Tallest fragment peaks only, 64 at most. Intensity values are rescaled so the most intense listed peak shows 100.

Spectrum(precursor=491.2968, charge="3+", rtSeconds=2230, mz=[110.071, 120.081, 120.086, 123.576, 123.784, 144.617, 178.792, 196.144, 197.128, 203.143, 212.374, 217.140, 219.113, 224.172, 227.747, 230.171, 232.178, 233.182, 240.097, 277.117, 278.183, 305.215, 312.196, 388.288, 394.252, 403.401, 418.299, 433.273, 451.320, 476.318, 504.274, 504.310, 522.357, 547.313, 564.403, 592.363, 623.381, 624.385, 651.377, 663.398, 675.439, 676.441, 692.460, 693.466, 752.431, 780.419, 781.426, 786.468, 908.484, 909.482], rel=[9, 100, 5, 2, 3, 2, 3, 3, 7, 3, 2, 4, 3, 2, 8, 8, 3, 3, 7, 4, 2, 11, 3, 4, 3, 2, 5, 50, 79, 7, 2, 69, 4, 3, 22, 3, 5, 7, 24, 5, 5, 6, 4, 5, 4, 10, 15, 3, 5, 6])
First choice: [TMTpro]-QAFEQIK[TMTpro]
Confidence in the match: 98%
Could also be: none
Calculated monoisotopic mass: 1470.8692 Da
Precursor mass error: -0.4 ppm
Explained intensity: 73%
Backbone bonds with an ion: 6 of 6
Protein match: Structural maintenance of chromosomes protein 1A (SMC1A, Q14683)
Residues: 1057-1063
Organism: Homo sapiens
Order taken from the database: none
Peak identities: {"120.08": "immonium F", "219.11": "int AF", "277.12": "int FE", "305.22": "intact tag", "433.27": "b1", "451.32": "y1", "476.32": "a2", "504.31": "b2", "564.40": "y2", "623.38": "a3", "651.38": "b3", "675.44": "y3-NH3", "692.46": "y3", "752.43": "a4", "780.42": "b4", "908.48": "b5"}

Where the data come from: Taxonomy: Homo sapiens. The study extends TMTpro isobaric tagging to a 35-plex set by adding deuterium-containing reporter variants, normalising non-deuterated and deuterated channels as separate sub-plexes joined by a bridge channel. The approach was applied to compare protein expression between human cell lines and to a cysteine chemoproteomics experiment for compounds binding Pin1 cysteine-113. Conditions of this sample: material: cells. Digested with trypsin. The fragmentation method was HCD.